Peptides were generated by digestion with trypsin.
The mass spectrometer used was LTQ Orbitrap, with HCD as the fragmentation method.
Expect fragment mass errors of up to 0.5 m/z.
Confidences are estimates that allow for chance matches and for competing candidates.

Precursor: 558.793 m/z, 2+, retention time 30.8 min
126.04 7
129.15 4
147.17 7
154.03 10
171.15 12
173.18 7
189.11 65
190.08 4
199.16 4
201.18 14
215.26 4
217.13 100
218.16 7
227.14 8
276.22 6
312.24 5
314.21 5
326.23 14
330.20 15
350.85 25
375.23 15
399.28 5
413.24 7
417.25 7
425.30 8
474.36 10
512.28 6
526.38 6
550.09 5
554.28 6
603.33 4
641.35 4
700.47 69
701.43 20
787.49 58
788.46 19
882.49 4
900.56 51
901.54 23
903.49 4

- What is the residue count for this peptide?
  Residues: 10.

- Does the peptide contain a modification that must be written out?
  No, nothing to report.

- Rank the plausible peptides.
  SELSPEVVEK
P(correct): 99%

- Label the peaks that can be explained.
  [(129.15, "y(1)-H2O"), (147.17, "y(1)"), (189.11, "a(2)"), (199.16, "b(2)-H2O"), (217.13, "b(2)"), (276.22, "y(2)"), (312.24, "b(3)-H2O"), (330.20, "b(3)"), (350.85, "y(6)++"), (375.23, "y(3)"), (399.28, "b(4)-H2O"), (417.25, "b(4)"), (474.36, "y(4)"), (603.33, "y(5)"), (700.47, "y(6)"), (701.43, "y(6) 13C"), (787.49, "y(7)"), (788.46, "y(7) 13C"), (882.49, "y(8)-H2O"), (900.56, "y(8)"), (901.54, "y(8) 13C")]